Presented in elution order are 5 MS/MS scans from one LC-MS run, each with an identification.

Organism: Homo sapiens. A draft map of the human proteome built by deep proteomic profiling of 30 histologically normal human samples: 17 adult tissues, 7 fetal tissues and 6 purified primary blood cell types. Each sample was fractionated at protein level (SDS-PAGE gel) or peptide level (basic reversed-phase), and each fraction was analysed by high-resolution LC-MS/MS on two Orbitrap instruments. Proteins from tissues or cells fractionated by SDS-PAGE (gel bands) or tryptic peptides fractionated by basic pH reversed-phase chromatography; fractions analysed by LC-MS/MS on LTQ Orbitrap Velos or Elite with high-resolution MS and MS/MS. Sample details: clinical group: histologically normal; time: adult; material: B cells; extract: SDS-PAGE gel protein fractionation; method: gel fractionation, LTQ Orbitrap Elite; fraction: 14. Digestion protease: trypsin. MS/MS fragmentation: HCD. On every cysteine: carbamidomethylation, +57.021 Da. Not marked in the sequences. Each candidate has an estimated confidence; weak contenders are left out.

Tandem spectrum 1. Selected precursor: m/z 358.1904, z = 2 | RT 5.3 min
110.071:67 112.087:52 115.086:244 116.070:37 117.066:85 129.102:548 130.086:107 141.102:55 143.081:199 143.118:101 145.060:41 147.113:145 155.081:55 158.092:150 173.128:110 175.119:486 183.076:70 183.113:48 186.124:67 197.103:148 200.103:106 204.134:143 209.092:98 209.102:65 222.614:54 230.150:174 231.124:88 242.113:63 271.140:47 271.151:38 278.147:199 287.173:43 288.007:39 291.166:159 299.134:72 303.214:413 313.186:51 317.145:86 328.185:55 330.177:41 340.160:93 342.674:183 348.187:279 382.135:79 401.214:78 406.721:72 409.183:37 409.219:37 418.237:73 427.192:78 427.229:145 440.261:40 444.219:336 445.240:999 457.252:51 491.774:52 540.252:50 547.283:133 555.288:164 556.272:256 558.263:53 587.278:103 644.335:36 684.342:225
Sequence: AAQPGSGK 99%
Precursor error: +0.3 ppm | Protein's organism: Homo sapiens
Matched peaks: 147.11 y1, 204.13 y2, 291.17 y3, 348.19 y4, 445.24 y5, 644.34 y7, 143.08 b2, 271.14 b3, 129.10 y1-H2O, 130.09 y1-NH3, 186.12 y2-H2O, 330.18 y4-H2O, 427.23 y5-H2O, 555.29 y6-H2O, 556.27 y6-NH3, 278.15 y6-H2O^2, 115.09 a2, 242.11 internal PGS, 299.13 internal PGSG

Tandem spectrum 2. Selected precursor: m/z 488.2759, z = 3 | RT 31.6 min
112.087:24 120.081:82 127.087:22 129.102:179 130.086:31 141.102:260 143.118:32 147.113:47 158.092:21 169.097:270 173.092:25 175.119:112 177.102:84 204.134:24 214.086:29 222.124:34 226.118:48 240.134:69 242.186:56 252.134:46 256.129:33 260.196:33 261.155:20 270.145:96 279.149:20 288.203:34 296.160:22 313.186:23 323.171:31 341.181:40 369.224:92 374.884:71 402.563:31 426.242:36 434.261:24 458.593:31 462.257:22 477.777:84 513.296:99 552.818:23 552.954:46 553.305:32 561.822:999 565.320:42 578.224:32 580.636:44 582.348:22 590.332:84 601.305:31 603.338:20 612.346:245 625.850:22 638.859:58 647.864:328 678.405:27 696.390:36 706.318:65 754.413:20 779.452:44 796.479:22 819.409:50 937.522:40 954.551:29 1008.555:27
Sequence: APATPASATLGRPPR 99%
Precursor error: +0.5 ppm | Protein's organism: Homo sapiens
Matched peaks: 175.12 y1, 369.22 y3, 582.35 y5, 796.48 y7, 434.26 y8^2, 954.55 y9, 477.78 y9^2, 513.30 y10^2, 561.82 y11^2, 612.35 y12^2, 647.86 y13^2, 696.39 y14^2, 169.10 b2, 240.13 b3, 341.18 b4, 158.09 y1-NH3, 565.32 y5-NH3, 678.41 y6-NH3, 779.45 y7-NH3, 937.52 y9-NH3, 1008.56 y10-NH3, 552.82 y11-H2O^2, 553.31 y11-NH3^2, 603.34 y12-H2O^2, 638.86 y13-H2O^2, 222.12 b3-H2O, 323.17 b4-H2O, 141.10 a2, 313.19 a4, 173.09 internal AT, 252.13 internal PAT-H2O, 256.13 internal PAS, 270.15 internal PAT, 112.09 R-NH3 immonium

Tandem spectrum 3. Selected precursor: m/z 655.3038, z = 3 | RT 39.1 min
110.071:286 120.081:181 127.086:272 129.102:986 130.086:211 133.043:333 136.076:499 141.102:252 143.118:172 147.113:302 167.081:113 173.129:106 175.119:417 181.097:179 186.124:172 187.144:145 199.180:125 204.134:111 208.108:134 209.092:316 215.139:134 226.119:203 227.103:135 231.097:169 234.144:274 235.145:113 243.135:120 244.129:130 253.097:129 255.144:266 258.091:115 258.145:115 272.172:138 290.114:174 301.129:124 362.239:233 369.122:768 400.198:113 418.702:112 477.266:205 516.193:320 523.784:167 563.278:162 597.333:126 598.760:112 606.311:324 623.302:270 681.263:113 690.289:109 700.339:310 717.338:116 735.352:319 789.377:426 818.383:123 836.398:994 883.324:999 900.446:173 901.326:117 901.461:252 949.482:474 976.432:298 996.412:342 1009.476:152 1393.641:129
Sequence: QPCPSESDIITEEDKSK isolated at M+1 90%
Protein's organism: Homo sapiens
Matched peaks: 147.11 y1, 234.14 y2, 362.24 y3, 477.27 y4, 606.31 y5, 735.35 y6, 836.40 y7, 418.70 y7^2, 949.48 y8, 789.38 y14^2, 226.12 b2, 901.33 b8, 129.10 y1-H2O, 130.09 y1-NH3, 717.34 y6-H2O, 818.38 y7-H2O, 208.11 b2-H2O, 209.09 b2-NH3, 369.12 b3-NH3, 681.26 b6-H2O, 883.32 b8-H2O, 996.41 b9-H2O, 187.14 internal IT-CO, 215.14 internal IT, 231.10 internal TE, 244.13 internal DK, 258.09 internal PC, 516.19 internal PSESD, 133.04 C(cam) immonium

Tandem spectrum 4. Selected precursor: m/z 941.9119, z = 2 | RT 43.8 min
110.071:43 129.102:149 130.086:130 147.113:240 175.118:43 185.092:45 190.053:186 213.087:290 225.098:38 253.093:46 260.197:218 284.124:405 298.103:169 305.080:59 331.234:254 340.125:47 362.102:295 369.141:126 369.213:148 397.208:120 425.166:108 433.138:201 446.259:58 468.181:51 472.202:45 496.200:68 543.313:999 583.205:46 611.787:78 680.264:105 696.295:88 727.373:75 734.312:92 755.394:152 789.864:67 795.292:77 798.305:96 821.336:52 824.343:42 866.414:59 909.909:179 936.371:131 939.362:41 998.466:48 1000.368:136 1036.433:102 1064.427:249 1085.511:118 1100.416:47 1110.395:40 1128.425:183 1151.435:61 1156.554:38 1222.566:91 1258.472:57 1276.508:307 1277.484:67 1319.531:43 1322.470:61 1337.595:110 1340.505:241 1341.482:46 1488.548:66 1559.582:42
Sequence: [Carbamyl]-M[Oxidation]NGALDHSDQPDPDAIK 99%
Precursor error: -3.7 ppm | Protein's organism: Homo sapiens
Matched peaks: 147.11 y1, 260.20 y2, 331.23 y3, 446.26 y4, 543.31 y5, 755.39 y7, 998.47 y9, 1085.51 y10, 1222.57 y11, 611.79 y11^2, 1337.60 y12, 789.86 y15^2, 798.31 b7, 1000.37 b9, 1128.43 b10, 1340.51 b12, 129.10 y1-H2O, 130.09 y1-NH3, 866.41 y8-NH3, 1276.51 b12-CH4SO, 909.91 precursor-CH4SO^2, 185.09 internal PD-CO, 213.09 internal PD, 225.10 internal HS, 253.09 internal DH, 284.12 internal PDA, 340.13 internal DHS, 397.21 internal PDAI, 425.17 internal PDPD, 468.18 internal HSDQ, 496.20 internal PDPDA, 110.07 H immonium

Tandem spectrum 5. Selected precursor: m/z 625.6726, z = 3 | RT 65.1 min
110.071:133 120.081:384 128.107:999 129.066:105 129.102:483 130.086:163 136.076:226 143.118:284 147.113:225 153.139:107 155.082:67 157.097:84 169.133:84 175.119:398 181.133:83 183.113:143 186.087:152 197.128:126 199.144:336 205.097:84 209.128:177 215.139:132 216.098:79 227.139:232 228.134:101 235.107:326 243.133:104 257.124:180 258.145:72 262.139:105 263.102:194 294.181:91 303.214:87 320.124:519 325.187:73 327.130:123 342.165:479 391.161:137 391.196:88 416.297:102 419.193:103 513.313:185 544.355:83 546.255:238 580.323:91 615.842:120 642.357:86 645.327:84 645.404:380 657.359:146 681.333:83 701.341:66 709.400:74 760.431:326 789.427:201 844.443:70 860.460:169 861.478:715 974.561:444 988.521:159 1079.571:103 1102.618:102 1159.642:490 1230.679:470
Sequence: [Acetyl]-LADFGVAGQLTDTQIKR 99%
Precursor error: +3.3 ppm
Matched peaks: 175.12 y1, 303.21 y2, 416.30 y3, 544.36 y4, 645.40 y5, 760.43 y6, 861.48 y7, 974.56 y8, 1102.62 y9, 1159.64 y10, 580.32 y10^2, 1230.68 y11, 615.84 y11^2, 860.46 y16^2, 227.14 b2, 342.17 b3, 546.26 b5, 645.33 b6, 209.13 b2-H2O, 128.11 a1, 199.14 a2, 129.07 internal AG, 129.10 internal GV-CO, 157.10 internal GV, 186.09 internal GQ, 197.13 internal LT-H2O, 205.10 internal FG, 215.14 internal LT, 228.13 internal GVA, 235.11 internal DF-CO, 257.12 internal AGQ, 263.10 internal DF, 320.12 internal DFG, 391.16 internal ADFG, 419.19 internal DFGV, 120.08 F immonium